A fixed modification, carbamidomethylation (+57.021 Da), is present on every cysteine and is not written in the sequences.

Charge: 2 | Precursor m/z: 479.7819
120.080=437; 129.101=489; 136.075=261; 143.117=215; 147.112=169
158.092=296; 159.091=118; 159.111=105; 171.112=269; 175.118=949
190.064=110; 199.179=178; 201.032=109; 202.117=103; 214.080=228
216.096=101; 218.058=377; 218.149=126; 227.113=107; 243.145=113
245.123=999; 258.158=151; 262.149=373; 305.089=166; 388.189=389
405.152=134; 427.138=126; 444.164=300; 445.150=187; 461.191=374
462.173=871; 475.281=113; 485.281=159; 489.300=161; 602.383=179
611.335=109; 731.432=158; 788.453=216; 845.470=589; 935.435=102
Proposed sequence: LGGEILQTK
Confidence: firm
Runners-up: none
Modified residues: none
Formula: C42H75N11O14
Calculated mass: 957.5495 Da
Precursor mass error: -0.3 ppm
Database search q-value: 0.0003
Source protein: DUF4789 domain-containing protein (C10F3.7, Q8IA79)
Protein's organism: Caenorhabditis elegans
Neutral mass: 957.549 Da
Assignments: 129.101 -> y1-H2O; 143.117 -> a2; 147.112 -> y1; 171.112 -> b2; 489.300 -> y4; 602.383 -> y5; 731.432 -> y6; 788.453 -> y7; 845.470 -> y8

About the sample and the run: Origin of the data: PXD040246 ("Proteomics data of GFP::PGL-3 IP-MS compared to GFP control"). This sample is of Caenorhabditis elegans origin. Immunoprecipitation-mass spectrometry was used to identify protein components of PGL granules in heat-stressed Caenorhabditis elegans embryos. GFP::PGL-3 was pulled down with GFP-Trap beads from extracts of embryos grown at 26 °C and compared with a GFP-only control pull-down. Proteins were digested with trypsin. Note that the data were acquired on Orbitrap Exploris 480 with HCD fragmentation.